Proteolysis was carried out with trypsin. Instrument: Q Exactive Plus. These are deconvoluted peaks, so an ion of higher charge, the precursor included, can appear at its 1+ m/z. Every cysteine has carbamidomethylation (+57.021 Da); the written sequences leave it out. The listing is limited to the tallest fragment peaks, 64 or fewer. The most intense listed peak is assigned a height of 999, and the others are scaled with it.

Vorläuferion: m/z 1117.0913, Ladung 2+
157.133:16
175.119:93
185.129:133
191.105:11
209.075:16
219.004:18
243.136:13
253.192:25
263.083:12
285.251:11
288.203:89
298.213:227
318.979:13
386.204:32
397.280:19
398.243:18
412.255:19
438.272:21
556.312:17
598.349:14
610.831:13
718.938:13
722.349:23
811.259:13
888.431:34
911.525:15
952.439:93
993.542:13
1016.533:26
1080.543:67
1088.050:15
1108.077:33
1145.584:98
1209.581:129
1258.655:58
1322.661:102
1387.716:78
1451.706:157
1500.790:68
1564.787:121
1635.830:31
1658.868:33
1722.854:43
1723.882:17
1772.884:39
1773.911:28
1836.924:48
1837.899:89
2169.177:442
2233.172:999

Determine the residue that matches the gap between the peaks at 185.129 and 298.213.
Observed difference: 113.084. Matching residue: leucine or isoleucine (L/I). Residue mass: 113.084.

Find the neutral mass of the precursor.
The value is 2232.168 Da, the product of (m/z − 1.00728) and 2.

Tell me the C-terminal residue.
It is arginine (R).

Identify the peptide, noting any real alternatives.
{"IALVNSALEIEKTEM[+15.9949]SAEIR": "firm"}

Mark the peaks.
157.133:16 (a2+)
175.119:93 (y1+)
185.129:133 (b2+)
191.105:11 (n/a)
209.075:16 (n/a)
219.004:18 (n/a)
243.136:13 (internal LE)
253.192:25 (n/a)
263.083:12 (n/a)
285.251:11 (n/a)
288.203:89 (y2+)
298.213:227 (b3+)
318.979:13 (n/a)
386.204:32 (internal NSAL)
397.280:19 (b4+)
398.243:18 (internal ALVN)
412.255:19 (n/a)
438.272:21 (n/a)
556.312:17 (n/a)
598.349:14 (b6+)
610.831:13 (n/a)
718.938:13 (n/a)
722.349:23 (y6+)
811.259:13 (n/a)
888.431:34 (n/a)
911.525:15 (b9+)
952.439:93 (y8+)
993.542:13 (n/a)
1016.533:26 (y9-CH4SO+)
1080.543:67 (y9+)
1088.050:15 (n/a)
1108.077:33 (parent-H2O++)
1145.584:98 (y10-CH4SO+)
1209.581:129 (y10+)
1258.655:58 (n/a)
1322.661:102 (y11+)
1387.716:78 (y12-CH4SO+)
1451.706:157 (y12+)
1500.790:68 (y13-CH4SO+)
1564.787:121 (y13+)
1635.830:31 (y14+)
1658.868:33 (b15+)
1722.854:43 (y15+)
1723.882:17 (n/a)
1772.884:39 (n/a)
1773.911:28 (n/a)
1836.924:48 (y16+)
1837.899:89 (n/a)
2169.177:442 (n/a)
2233.172:999 (parent+)

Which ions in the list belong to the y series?
y1, y2, y6, y8, y9, y10, y11, y12, y13, y14, y15 and y16.

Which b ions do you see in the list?
b2, b3, b4, b6, b9 and b15.